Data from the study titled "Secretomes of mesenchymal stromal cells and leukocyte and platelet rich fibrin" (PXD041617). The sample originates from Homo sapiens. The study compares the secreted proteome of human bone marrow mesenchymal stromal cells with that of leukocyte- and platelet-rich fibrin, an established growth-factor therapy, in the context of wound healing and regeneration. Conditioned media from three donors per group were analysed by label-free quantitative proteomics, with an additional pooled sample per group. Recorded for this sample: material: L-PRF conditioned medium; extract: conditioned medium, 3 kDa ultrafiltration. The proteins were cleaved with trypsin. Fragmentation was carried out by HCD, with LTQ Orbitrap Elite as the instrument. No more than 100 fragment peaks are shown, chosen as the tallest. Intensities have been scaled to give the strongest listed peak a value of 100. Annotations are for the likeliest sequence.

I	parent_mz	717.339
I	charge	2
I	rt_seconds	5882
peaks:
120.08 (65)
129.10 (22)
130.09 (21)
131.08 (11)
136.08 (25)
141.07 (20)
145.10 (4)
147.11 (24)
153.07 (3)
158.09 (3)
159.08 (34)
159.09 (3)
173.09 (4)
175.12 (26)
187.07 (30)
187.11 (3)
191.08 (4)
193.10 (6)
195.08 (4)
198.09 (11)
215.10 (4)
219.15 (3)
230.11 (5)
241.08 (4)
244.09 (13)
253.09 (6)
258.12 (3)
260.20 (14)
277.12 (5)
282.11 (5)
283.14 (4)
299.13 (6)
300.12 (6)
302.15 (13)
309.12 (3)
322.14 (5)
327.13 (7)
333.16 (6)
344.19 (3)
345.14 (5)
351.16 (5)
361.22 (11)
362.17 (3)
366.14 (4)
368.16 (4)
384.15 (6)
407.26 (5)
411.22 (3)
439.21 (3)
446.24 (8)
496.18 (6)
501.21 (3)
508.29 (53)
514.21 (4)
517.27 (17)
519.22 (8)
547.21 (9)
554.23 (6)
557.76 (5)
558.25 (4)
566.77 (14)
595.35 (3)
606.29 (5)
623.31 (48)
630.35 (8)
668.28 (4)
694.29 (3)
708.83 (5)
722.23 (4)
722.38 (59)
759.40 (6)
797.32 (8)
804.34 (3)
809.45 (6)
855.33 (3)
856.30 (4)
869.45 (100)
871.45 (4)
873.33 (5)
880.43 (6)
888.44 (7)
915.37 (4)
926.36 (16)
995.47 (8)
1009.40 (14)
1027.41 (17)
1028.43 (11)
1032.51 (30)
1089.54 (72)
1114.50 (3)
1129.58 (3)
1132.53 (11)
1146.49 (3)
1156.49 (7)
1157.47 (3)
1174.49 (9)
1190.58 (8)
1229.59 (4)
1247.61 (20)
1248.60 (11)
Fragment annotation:
- y1 +R, 175.12
- y3 +SV, 361.22
- y4 +F, 508.29
- y5 +D, 623.31
- y6 +V, 722.38
- y7 +F, 869.45
- y8 +Y, 1032.51
- y9 +G, 1089.54
- y10 +T, 1190.58
- y11 +G, 1247.61
- b2 +GE, 187.07
- b3 +G, 244.09
- b4 +T, 345.14
- y1-NH3, 158.09
- y3-NH3, 344.19
- y5-NH3, 606.29
- y11-H2O, 1229.59
- b4-H2O, 327.13
- b5-H2O, 384.15
- b6-H2O, 547.21
- b7-H2O, 694.29
- a2, 159.08
- parent-NH3++, 708.83
- internal SV, 187.11
- internal VD, 215.10
- internal TGY, 322.14
- internal FVD, 362.17
- internal GYF, 368.16
- imm(F), 120.08
- imm(Y), 136.08
Possible sequences:
1) GEGTGYFVDFSVR (confidence 99%)
Mods: none
Intensity explained: 57%
Protein match: Histidine-rich glycoprotein (HRG, P04196)
Position in protein: 189-201
Taxon: Homo sapiens
Neutral mass: 1432.663 Da
Peptide ends: one end was not made by the enzyme